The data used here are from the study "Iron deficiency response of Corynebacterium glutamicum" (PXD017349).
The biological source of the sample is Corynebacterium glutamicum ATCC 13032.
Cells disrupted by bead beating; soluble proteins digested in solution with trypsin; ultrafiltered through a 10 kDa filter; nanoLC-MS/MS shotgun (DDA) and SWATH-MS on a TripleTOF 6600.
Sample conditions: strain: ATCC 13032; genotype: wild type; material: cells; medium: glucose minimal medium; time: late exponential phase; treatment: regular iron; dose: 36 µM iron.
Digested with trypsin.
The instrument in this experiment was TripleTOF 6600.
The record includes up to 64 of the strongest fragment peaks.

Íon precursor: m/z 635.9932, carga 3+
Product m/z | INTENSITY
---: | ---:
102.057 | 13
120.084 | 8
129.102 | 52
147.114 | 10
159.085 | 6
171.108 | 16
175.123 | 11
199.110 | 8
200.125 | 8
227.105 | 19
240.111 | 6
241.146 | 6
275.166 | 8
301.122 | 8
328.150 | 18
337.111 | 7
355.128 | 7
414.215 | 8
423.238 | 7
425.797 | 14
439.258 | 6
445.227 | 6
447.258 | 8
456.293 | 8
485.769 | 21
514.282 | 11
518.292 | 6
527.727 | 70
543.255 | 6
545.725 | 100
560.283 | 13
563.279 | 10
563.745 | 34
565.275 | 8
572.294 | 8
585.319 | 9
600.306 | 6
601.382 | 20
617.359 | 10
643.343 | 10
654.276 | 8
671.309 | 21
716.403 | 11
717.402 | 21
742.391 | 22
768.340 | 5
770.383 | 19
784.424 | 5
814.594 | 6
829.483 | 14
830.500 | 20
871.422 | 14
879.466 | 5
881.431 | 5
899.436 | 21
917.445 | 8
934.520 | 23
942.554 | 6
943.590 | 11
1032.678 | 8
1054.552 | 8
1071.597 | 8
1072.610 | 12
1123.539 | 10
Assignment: AGEREQVEKDFVAATGAK
Confidence: 0.99
PTMs: none
Chemical formula: C81H132N24O29
Mass error: -0.8 ppm
Intensity explained: 27%
Backbone bonds with an ion: 11 of 17
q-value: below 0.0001
Source protein: GMP synthase [glutamine-hydrolyzing] (guaA, Q8NSR1)
Protein positions: 259-276
Species: Corynebacterium glutamicum
Residues whose order the peaks leave open: A1-R4, D10-F11, A14-T15, G16-A17
Assigned peaks: 102.057 (imm. E), 129.102 (y(1)-18), 147.114 (y(1)), 275.166 (y(3)), 414.215 (b(4)), 447.258 (y(5)), 518.292 (y(6)), 543.255 (b(5)), 560.283 (y(11)-17^2), 617.359 (y(7)), 654.276 (b(6)-17), 671.309 (b(6)), 742.391 (a(7)), 770.383 (b(7)), 871.422 (b(17)-18^2), 879.466 (y(9)), 899.436 (b(8))